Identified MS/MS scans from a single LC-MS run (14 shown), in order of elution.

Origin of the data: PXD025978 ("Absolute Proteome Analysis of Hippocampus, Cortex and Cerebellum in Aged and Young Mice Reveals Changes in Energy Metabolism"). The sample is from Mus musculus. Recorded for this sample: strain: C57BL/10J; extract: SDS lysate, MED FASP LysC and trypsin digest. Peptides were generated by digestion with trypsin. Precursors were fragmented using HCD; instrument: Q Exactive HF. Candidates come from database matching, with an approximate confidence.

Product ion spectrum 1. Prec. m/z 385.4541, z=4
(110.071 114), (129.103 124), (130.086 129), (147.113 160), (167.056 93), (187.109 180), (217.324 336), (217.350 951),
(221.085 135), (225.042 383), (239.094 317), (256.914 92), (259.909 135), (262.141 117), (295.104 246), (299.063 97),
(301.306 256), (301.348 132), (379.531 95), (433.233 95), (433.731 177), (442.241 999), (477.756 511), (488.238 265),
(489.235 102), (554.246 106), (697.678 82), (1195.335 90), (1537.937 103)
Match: QRVVREDAPPEDK (prob. 90%)
Peak labels: 129.10 = y1-H2O, 130.09 = y1-NH3, 147.11 = y1, 262.14 = y2, 433.23 = b7-H2O++, 433.73 = b7-NH3++, 442.24 = b7++, 477.76 = b8++, 488.24 = y4

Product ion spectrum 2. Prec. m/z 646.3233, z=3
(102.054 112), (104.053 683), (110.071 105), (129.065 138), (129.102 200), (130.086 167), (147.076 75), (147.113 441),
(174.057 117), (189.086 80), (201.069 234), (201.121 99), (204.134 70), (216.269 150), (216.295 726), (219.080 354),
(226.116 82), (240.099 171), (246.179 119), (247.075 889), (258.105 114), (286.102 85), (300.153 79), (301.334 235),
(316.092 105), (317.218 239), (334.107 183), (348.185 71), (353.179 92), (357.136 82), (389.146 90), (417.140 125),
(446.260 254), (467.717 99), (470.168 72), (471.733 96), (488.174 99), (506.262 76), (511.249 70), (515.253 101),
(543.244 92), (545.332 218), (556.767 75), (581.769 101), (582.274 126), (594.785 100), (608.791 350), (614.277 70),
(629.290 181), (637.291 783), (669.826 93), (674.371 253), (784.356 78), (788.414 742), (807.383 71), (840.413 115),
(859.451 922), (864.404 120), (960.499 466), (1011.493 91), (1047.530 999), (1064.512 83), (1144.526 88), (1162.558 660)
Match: EQLEVHHSLGPQAYSNK (prob. 90%)
Peak labels: 102.05 = a1, 110.07 = immonium H, 129.10 = y1-H2O, 130.09 = y1-NH3, 147.11 = y1, 240.10 = b2-H2O, 258.11 = b2, 348.19 = y3, 353.18 = b3-H2O, 471.73 = b8-H2O++, 511.25 = y4, 556.77 = b10-H2O++, 582.27 = b5-NH3, 669.83 = y12++, 807.38 = y7, 840.41 = y15++, 864.40 = y8, 1047.53 = y10-NH3, 1064.51 = y10

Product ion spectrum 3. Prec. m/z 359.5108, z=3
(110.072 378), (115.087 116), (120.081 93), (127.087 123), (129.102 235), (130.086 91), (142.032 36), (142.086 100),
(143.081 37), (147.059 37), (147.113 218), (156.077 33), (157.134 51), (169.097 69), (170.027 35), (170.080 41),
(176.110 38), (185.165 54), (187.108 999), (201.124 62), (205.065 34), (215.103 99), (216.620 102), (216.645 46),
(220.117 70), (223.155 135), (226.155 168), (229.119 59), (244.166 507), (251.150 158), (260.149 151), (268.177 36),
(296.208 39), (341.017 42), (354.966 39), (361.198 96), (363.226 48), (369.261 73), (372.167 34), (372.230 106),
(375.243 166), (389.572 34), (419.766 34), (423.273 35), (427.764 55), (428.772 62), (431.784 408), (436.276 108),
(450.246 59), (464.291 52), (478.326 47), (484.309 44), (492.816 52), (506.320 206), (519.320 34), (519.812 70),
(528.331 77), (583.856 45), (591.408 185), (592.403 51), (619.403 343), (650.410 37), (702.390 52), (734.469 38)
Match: AACESFHLAK (prob. 90%)
Peak labels: 110.07 = immonium H, 115.09 = a2, 120.08 = immonium F, 129.10 = y1-H2O, 130.09 = y1-NH3, 143.08 = b2, 147.11 = y1, 201.12 = y2-NH3, 702.39 = y6

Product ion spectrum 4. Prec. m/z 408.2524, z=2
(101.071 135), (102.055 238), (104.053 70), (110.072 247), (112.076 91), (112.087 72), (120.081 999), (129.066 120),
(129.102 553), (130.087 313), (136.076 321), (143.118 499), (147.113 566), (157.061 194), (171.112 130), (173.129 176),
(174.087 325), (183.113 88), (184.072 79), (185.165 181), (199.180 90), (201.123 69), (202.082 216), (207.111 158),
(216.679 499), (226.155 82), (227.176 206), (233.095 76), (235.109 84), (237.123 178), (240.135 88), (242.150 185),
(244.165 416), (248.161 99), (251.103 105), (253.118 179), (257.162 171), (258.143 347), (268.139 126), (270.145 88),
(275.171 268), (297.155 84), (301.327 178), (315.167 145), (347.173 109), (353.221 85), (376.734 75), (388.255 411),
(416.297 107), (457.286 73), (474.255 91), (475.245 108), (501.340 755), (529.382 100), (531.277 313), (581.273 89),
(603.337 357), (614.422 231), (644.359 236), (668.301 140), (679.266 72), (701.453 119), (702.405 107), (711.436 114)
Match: NSILLQK (prob. 99%)
Peak labels: 101.07 = immonium Q, 129.10 = y1-H2O, 130.09 = y1-NH3, 147.11 = y1, 174.09 = a2, 184.07 = b2-H2O, 202.08 = b2, 257.16 = y2-H2O, 258.14 = y2-NH3, 275.17 = y2, 297.16 = b3-H2O, 315.17 = b3, 388.26 = y3, 501.34 = y4, 614.42 = y5, 701.45 = y6

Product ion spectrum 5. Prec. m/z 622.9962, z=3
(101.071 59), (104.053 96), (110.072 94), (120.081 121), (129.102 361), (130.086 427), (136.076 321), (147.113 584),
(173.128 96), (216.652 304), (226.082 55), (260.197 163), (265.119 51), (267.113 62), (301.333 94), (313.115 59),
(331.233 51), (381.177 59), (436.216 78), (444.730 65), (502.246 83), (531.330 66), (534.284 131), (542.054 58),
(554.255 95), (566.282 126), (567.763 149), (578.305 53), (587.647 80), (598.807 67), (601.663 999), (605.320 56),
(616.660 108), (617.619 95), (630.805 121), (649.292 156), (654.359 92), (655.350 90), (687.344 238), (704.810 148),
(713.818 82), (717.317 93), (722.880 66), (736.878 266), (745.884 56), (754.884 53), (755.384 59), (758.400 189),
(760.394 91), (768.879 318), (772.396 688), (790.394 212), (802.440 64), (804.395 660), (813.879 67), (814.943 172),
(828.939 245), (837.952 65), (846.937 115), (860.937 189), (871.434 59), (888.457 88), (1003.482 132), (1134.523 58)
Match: VM[Oxidation]LAERRGSDELYAIK (prob. 90%)
Peak labels: 104.05 = immonium M, 129.10 = y1-H2O, 130.09 = y1-NH3, 136.08 = immonium Y, 147.11 = y1, 260.20 = y2, 331.23 = y3, 566.28 = b10++, 601.66 = p-CH4SO+++, 630.81 = b11++, 654.36 = y11++, 687.34 = b12++, 745.88 = y13-NH3++, 768.88 = b13++, 804.40 = b14++, 860.94 = b15++
Probable second peptide in the scan: QNSLEYMDQNDDRLK (3+, m/z 623.62): 760.39 = y6, 888.46 = y7, 1003.48 = y8, 1134.52 = y9

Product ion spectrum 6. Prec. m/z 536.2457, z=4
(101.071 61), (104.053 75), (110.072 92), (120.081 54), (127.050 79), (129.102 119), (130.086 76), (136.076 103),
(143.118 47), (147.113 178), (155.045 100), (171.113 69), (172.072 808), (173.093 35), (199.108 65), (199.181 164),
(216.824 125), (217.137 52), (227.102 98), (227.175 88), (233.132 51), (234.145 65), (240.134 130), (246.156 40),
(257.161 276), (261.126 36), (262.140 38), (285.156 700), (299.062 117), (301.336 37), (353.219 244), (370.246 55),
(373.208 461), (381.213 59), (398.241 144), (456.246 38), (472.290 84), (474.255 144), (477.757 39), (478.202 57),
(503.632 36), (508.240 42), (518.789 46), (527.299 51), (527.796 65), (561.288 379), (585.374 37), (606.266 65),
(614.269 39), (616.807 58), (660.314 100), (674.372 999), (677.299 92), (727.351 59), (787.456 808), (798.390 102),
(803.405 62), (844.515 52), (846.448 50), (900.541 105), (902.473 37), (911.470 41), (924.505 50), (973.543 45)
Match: M[Oxidation]LTAQDM[Oxidation]SYDEARNLHSK (prob. 90%)
Peak labels: 101.07 = immonium Q, 104.05 = immonium M, 110.07 = immonium H, 129.10 = y1-H2O, 130.09 = y1-NH3, 136.08 = immonium Y, 147.11 = y1, 233.13 = a2, 234.15 = y2, 261.13 = b2, 477.76 = y8++, 616.81 = y10++, 660.31 = y11++

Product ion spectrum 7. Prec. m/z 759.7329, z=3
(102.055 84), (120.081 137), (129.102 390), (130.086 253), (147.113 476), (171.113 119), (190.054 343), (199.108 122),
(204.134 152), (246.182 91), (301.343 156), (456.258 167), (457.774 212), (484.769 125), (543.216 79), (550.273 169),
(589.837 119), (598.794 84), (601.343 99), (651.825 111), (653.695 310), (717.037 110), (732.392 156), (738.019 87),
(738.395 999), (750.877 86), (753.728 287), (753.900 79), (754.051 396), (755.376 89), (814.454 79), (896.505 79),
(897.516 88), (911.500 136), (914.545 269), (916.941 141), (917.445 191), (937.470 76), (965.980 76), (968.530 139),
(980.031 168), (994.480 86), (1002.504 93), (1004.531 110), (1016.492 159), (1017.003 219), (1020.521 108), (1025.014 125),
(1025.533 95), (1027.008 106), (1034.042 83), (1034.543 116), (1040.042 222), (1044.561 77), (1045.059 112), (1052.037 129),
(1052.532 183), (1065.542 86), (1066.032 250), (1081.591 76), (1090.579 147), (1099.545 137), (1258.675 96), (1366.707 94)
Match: [Acetyl]-M[Oxidation]EPPRGPPVSGAEPSRAVGTVK (prob. 90%)
Peak labels: 102.06 = immonium E, 129.10 = y1-H2O, 130.09 = y1-NH3, 147.11 = y1, 190.05 = b1, 246.18 = y2, 457.77 = y9++, 653.70 = y20+++, 738.40 = p-CH4SO+++, 753.73 = p-H2O+++, 754.05 = p-NH3+++, 897.52 = y9-NH3, 914.55 = y9, 937.47 = b18++, 965.98 = b19++, 980.03 = y20++, 1016.49 = b20++, 1017.00 = b20++ M+1, 1044.56 = y21++, 1045.06 = y21++ M+1, 1066.03 = b21++, 1099.55 = b11-CH4SO, 1258.68 = y13

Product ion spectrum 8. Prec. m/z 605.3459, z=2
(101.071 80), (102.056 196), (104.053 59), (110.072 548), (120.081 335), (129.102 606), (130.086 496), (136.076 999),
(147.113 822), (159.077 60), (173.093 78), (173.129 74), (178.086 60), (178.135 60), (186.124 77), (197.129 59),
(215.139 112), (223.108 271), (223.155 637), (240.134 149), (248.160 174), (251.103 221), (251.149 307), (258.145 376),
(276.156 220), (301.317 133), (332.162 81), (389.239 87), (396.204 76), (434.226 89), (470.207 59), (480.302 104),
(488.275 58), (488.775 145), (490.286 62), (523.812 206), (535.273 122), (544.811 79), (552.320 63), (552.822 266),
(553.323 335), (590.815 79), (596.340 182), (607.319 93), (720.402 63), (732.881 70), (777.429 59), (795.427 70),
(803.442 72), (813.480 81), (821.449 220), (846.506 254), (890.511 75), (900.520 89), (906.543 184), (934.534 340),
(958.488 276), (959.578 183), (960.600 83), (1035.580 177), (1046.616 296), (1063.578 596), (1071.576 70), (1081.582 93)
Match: YSISRLTLEK (prob. 99%)
Peak labels: 102.06 = immonium E, 129.10 = y1-H2O, 130.09 = y1-NH3, 136.08 = immonium Y, 147.11 = y1, 197.13 = int LT-H2O, 215.14 = int LT, 223.11 = a2, 251.10 = b2, 258.15 = y2-H2O, 276.16 = y2, 389.24 = y3, 480.30 = y8++, 490.29 = y4, 523.81 = y9++, 596.34 = p-H2O++, 607.32 = b5, 720.40 = b6, 803.44 = b7-H2O, 821.45 = b7, 846.51 = y7, 906.54 = a8, 934.53 = b8, 959.58 = y8, 1035.58 = a9, 1046.62 = y9, 1063.58 = b9
Probable second peptide in the scan: HIYFITGETK (2+, m/z 604.82): 248.16 = y2, 251.15 = b2, 434.23 = y4, 535.27 = y5, 795.43 = y7, 958.49 = y8, 1071.58 = y9

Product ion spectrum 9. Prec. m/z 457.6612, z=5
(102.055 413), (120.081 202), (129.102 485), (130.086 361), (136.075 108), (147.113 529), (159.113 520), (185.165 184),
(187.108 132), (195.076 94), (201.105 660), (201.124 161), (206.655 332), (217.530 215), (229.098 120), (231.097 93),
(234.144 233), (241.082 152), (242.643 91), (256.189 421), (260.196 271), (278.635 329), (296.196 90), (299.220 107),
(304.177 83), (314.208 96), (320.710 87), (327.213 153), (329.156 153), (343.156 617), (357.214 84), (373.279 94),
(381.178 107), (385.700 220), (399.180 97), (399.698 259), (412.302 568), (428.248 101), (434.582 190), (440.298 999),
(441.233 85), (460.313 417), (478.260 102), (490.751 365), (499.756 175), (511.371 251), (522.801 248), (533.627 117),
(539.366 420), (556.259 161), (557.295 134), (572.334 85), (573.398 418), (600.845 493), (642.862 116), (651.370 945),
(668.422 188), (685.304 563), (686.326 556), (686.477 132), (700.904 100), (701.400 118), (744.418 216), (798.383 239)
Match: IRGIVEESVTGVHRLYQLSK (prob. 99%)
Peak labels: 102.06 = immonium E, 129.10 = y1-H2O, 130.09 = y1-NH3, 136.08 = immonium Y, 147.11 = y1, 234.14 = y2, 299.22 = a3, 327.21 = b3, 357.21 = int VTGV, 412.30 = a4, 434.58 = y11+++, 440.30 = b4, 511.37 = a5, 522.80 = y8++, 539.37 = b5, 572.33 = y9++, 600.85 = y10++, 642.86 = y11-NH3++, 651.37 = y11++, 700.90 = y12++, 701.40 = y12++ M+1, 744.42 = y13++
Probable second peptide in the scan: FRHDEIISLLK (3+, m/z 457.60): 260.20 = y2, 304.18 = b2, 373.28 = y3, 441.23 = b3, 460.31 = y4, 556.26 = b4, 573.40 = y5, 685.30 = b5, 686.48 = y6

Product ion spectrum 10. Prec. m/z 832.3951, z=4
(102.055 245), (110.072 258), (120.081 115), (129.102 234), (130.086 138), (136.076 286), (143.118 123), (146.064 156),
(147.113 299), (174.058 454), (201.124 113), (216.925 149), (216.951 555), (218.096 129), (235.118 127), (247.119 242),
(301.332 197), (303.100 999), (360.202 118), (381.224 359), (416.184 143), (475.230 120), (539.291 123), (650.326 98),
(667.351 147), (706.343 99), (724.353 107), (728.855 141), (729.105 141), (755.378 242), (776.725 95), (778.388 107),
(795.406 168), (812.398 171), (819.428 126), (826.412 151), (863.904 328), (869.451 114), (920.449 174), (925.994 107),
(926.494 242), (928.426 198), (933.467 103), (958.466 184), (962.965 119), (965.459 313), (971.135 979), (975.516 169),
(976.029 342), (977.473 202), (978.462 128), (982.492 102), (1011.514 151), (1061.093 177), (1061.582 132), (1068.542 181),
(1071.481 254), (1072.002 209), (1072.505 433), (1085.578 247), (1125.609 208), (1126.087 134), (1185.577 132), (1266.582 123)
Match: [Acetyl]-MEIPPTHYAASRAASVAENCINYQQGTPHK (prob. 90%)
Peak labels: 102.06 = immonium E, 110.07 = immonium H, 129.10 = y1-H2O, 130.09 = y1-NH3, 136.08 = immonium Y, 146.06 = a1, 147.11 = y1, 174.06 = b1, 235.12 = int PH, 303.10 = b2, 381.22 = y3, 416.18 = b3, 539.29 = y5, 650.33 = y6-NH3, 667.35 = y6, 778.39 = y7-NH3, 795.41 = y7, 958.47 = y8, 962.97 = b18++, 971.14 = y27+++, 1071.48 = b20++, 1072.51 = y9, 1266.58 = b23++

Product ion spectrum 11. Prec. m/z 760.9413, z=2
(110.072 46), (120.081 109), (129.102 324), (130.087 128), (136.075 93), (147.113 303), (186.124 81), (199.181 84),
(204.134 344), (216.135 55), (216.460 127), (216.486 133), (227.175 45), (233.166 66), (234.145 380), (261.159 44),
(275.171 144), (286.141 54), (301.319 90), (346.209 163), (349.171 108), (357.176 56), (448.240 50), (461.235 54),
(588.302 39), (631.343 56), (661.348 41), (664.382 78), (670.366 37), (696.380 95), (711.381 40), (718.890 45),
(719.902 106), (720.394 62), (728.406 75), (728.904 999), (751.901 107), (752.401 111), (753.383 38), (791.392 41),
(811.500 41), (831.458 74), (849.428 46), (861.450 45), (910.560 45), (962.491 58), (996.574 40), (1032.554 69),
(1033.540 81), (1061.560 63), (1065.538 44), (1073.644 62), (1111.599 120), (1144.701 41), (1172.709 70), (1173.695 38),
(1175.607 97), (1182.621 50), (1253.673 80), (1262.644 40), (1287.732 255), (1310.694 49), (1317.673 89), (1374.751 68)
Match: LLSLLRDVYVDSK (prob. 99%)
Peak labels: 129.10 = y1-H2O, 130.09 = y1-NH3, 136.08 = immonium Y, 147.11 = y1, 199.18 = a2, 216.14 = y2-H2O, 227.18 = b2, 234.15 = y2, 349.17 = y3, 448.24 = y4, 811.50 = b7, 910.56 = b8, 1073.64 = b9, 1144.70 = a10, 1172.71 = b10, 1287.73 = b11, 1374.75 = b12

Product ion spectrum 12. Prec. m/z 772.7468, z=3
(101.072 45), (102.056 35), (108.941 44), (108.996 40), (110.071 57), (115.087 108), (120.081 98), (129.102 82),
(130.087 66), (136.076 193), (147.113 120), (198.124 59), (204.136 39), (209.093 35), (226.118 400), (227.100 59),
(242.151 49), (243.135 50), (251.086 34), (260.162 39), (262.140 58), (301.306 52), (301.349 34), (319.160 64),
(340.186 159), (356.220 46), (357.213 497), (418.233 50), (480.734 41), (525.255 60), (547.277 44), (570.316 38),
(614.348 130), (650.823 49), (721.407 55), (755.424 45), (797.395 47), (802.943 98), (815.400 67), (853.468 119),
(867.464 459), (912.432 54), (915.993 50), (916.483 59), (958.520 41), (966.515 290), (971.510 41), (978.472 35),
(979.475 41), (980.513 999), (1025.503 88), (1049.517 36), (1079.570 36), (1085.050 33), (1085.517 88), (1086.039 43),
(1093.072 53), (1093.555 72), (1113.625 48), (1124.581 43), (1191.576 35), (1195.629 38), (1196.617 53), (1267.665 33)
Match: IPIRSFLREDTLYEPEPQI (prob. 90%)
Peak labels: 101.07 = immonium Q, 102.06 = immonium E, 120.08 = immonium F, 136.08 = immonium Y, 198.12 = int PQ-CO, 226.12 = int PQ, 242.15 = y2-H2O, 243.14 = y2-NH3, 260.16 = y2, 340.19 = y3-NH3, 357.21 = y3, 614.35 = b10++, 721.41 = b12++, 802.94 = b13++, 867.46 = b14++, 915.99 = b15++, 971.51 = b16-H2O++, 980.51 = b16++, 1093.07 = b18++, 1093.56 = y18-NH3++

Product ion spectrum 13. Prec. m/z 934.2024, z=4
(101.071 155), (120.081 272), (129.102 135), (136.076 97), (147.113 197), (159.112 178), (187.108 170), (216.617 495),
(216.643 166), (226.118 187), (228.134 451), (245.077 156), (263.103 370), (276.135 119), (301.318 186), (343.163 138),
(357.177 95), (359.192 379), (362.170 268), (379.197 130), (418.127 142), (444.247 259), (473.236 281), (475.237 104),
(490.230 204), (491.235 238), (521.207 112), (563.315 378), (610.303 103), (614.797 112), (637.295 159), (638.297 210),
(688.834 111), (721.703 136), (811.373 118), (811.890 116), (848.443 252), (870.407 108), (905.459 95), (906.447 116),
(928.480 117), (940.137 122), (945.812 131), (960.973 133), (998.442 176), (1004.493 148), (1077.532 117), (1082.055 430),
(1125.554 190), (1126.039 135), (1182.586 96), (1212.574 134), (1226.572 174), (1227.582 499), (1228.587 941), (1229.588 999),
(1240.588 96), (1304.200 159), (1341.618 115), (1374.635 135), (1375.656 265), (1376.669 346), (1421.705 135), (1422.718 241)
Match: SVTDYDFAPFLNNSPQQNPAAQLPARQQEIDMK (prob. 90%)
Peak labels: 101.07 = immonium Q, 120.08 = immonium F, 129.10 = y1-H2O, 136.08 = immonium Y, 147.11 = y1, 159.11 = a2, 187.11 = b2, 721.70 = y19+++, 848.44 = y15++, 905.46 = y16++, 945.81 = y25+++, 960.97 = y17-NH3++, 1082.06 = y19++, 1125.55 = y20++, 1182.59 = y21++
Probable second peptide in the scan: NLEAVETLGSTSTICSDK (2+, m/z 934.45): 228.13 = b2, 357.18 = b3, 998.44 = y10, 1212.57 = y12, 1341.62 = y13

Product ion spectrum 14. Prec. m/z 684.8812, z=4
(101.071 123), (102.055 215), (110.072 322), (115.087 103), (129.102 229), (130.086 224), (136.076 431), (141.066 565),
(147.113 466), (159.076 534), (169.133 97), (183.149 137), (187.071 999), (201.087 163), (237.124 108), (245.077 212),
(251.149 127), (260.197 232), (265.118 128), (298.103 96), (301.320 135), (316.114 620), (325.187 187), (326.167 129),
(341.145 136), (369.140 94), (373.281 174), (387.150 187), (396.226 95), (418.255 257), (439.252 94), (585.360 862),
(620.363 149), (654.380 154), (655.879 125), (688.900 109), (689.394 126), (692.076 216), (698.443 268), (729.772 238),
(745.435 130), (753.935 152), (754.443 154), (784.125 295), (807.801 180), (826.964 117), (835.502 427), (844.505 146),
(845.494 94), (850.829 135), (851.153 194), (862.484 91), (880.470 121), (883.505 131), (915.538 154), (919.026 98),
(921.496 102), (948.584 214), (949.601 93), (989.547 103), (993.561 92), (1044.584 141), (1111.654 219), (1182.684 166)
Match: ADEAYLIGRGLAPVQAYLHIPDIIK (prob. 99%)
Peak labels: 101.07 = immonium Q, 102.06 = immonium E, 110.07 = immonium H, 129.10 = y1-H2O, 130.09 = y1-NH3, 136.08 = immonium Y, 147.11 = y1, 159.08 = a2, 187.07 = b2, 201.09 = int EA, 245.08 = int DE, 251.15 = int LH, 260.20 = y2, 298.10 = b3-H2O, 316.11 = b3, 325.19 = int PVQ, 369.14 = b4-H2O, 373.28 = y3, 387.15 = b4, 396.23 = int APVQ, 418.26 = y7++, 439.25 = int IPDI, 585.36 = y5, 654.38 = y18+++, 655.88 = y11++, 692.08 = y19+++, 698.44 = y6, 729.77 = y20+++, 753.94 = y13++, 754.44 = y13++ M+1, 784.13 = y21+++, 807.80 = y22+++, 835.50 = y7, 948.58 = y8, 1111.65 = y9, 1182.68 = y10